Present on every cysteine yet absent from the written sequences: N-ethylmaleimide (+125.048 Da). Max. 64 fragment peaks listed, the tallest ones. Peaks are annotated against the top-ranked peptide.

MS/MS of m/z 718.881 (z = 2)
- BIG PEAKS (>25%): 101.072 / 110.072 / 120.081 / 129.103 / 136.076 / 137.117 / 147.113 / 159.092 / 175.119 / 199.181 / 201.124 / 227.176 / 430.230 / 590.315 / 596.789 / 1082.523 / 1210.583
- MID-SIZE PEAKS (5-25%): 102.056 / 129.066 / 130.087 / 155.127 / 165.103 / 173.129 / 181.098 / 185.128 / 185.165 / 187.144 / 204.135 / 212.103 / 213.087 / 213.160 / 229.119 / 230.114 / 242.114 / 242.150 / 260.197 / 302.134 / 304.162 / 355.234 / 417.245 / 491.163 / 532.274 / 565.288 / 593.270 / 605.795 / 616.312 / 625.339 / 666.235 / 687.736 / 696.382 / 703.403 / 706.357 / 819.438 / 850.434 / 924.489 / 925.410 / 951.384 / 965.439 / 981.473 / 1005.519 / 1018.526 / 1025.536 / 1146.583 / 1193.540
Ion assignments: 101.072 = immonium Q, 102.056 = immonium E, 129.103 = y1-H2O, 130.087 = y1-NH3, 147.113 = y1, 199.181 = a2, 227.176 = b2, 260.197 = y2, 355.234 = b3, 590.315 = y5, 596.789 = y10-H2O 2+, 605.795 = y10 2+, 703.403 = y6, 850.434 = y7, 981.473 = y8, 1018.526 = y9-CH4SO, 1082.523 = y9, 1146.583 = y10-CH4SO, 1210.583 = y10
Proposed peptide: LIQTMM[+15.9949]LSNELK [0.98]
Modifications: oxidation on M6; Bonds covered: 8 of 11; Neutral mass: 1435.747 Da

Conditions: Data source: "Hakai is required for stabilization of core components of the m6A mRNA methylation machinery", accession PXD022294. Origin (species): Drosophila melanogaster. Experimental condition: strain: S2R+; material: cells; silac mix: Hakai knockdown (heavy) vs lacZ control knockdown (light), forward. Digestion of the proteins employed trypsin. Run on Q Exactive Plus, fragmented with HCD.